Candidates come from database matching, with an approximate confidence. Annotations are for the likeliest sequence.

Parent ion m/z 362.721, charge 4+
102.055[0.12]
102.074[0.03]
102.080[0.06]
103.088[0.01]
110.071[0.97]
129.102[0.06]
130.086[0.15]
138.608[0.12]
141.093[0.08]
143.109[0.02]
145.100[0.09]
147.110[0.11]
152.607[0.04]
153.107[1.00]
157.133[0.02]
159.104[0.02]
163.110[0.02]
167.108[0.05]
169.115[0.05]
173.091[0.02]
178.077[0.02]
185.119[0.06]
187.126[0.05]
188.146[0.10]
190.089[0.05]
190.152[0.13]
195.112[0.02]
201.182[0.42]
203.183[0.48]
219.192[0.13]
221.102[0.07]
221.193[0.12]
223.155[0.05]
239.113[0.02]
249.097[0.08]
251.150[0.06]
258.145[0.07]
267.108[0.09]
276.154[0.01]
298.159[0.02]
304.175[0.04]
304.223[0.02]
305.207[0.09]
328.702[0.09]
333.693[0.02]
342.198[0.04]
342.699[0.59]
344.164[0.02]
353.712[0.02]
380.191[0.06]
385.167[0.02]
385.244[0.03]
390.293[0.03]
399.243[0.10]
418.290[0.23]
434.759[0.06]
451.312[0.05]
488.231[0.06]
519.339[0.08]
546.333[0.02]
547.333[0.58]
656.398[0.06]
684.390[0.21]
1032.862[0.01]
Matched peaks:
- 451.31: y1
- 418.29: b1
- 547.33: b2
- 684.39: b3
- 342.70: b3(2+)
- 399.24: b4(2+)
- 434.76: b5(2+)
- 333.69: b3-18(2+)
- 390.29: a1
- 519.34: a2
- 656.40: a3
- 380.19: int(EHL)
- 102.06: Imm-E
- 110.07: Imm-H
- 305.21: tag ion
Peptide matches:
1. (+304.21)-LEHLAEK(+304.21) | probable, 95%
PTMs: an iTRAQ 8-plex tag on the N-terminus and an iTRAQ 8-plex tag on K7; Chemical formula: C51[13C]14H110N16[15N]2O18; Theoretical neutral mass: 1446.8656 Da; Explained intensity: 43%; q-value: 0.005; Source protein: Alpha-actinin, sarcomeric (Actn, A0A0V1IG43); Protein's organism: Trichinella pseudospiralis; Order taken from the database: none

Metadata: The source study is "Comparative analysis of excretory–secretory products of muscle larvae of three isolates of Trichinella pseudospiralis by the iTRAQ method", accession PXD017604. Taxonomy: Trichinella pseudospiralis. Excretory-secretory products of muscle larvae from three geographic isolates of Trichinella pseudospiralis (Russia, USA, Australia) were compared by iTRAQ-based quantitative proteomics. Each isolate was labelled with two iTRAQ channels, and all six were pooled, so every run holds all isolates. The sample: material: excretory-secretory products of muscle larvae; time: muscle larva stage; isolates mixed: USA, Australia, Russia (2 channels each). The proteins had been digested by trypsin. The experiment used Q Exactive as its mass spectrometer.